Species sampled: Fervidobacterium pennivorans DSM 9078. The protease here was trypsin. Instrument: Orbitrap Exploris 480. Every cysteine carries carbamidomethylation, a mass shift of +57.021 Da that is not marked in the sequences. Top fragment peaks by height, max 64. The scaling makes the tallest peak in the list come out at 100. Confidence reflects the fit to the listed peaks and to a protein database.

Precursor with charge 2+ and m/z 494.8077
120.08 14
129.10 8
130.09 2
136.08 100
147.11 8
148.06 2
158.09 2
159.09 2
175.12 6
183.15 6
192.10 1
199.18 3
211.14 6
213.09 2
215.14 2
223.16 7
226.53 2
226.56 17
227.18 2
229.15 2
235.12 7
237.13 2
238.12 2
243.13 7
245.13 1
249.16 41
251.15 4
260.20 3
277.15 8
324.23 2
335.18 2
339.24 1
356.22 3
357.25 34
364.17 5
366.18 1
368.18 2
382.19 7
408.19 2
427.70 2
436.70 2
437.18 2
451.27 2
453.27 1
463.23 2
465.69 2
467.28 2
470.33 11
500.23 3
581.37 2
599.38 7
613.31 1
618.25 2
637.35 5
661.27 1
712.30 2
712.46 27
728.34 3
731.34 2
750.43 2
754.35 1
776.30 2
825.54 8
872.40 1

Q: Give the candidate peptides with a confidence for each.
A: YLLELPLK
P(correct): 99%

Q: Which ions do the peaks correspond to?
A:
- 129.10: y1-H2O
- 130.09: y1-NH3
- 136.08: Y immonium
- 147.11: y1
- 183.15: internal LP-CO
- 199.18: internal LL-CO
- 211.14: internal LP
- 215.14: internal LE-CO
- 227.18: internal LL
- 243.13: internal LE
- 249.16: a2
- 260.20: y2
- 277.15: b2
- 324.23: internal LPL
- 339.24: y3-H2O
- 356.22: internal LLE
- 357.25: y3
- 453.27: internal LELP
- 470.33: y4
- 581.37: y5-H2O
- 599.38: y5
- 712.46: y6
- 825.54: y7

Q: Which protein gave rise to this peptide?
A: 3-oxoacid CoA-transferase, A subunit (Ferpe_0536, H9UAY1), residues 139 to 146.